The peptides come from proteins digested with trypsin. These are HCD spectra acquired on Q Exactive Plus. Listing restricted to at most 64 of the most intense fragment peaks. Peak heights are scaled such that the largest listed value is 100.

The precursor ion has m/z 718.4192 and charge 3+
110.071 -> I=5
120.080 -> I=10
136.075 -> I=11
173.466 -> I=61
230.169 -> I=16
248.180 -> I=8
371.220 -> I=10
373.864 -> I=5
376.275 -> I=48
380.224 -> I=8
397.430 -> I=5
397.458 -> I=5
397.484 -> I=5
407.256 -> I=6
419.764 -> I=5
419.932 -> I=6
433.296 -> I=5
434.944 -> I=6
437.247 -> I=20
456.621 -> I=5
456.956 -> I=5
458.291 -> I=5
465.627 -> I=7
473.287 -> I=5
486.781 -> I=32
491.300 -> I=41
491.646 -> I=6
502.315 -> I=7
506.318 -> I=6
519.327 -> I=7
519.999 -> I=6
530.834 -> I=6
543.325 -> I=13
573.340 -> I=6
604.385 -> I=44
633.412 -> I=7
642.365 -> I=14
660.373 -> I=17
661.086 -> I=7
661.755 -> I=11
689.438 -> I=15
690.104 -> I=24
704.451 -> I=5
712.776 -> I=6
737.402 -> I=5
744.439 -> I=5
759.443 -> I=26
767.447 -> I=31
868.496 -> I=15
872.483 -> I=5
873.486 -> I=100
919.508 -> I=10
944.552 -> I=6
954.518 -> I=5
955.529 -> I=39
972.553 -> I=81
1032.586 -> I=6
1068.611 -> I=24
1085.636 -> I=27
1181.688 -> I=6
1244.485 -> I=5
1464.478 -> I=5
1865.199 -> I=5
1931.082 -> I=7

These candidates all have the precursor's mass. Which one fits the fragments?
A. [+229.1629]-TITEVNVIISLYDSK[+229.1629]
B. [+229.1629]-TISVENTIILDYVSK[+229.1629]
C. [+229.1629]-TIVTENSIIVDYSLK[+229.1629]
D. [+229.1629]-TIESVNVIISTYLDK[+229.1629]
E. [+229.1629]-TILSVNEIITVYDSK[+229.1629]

D. A count of matched b and y ions gives 1 for A, 3 for B, 1 for C, 14 for D and 1 for E.

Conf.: almost certain
Interpreted peaks: y1 +K[+229.1629] = 376.275, y2 +D = 491.300, y3 +L = 604.385, y4 +Y = 767.447, y5 +T = 868.496, y6 +S = 955.529, y7 +I = 1068.611, y8 +I = 1181.688, b3 +[+229.1629]-TIE = 573.340, b4 +S = 660.373, b5 +V = 759.443, b6 +N = 873.486, b7 +V = 972.553, b8 +I = 1085.636, y2-H2O = 473.287, b4-H2O = 642.365, a7 = 944.552, imm Y = 136.075, cleaved tag = 230.169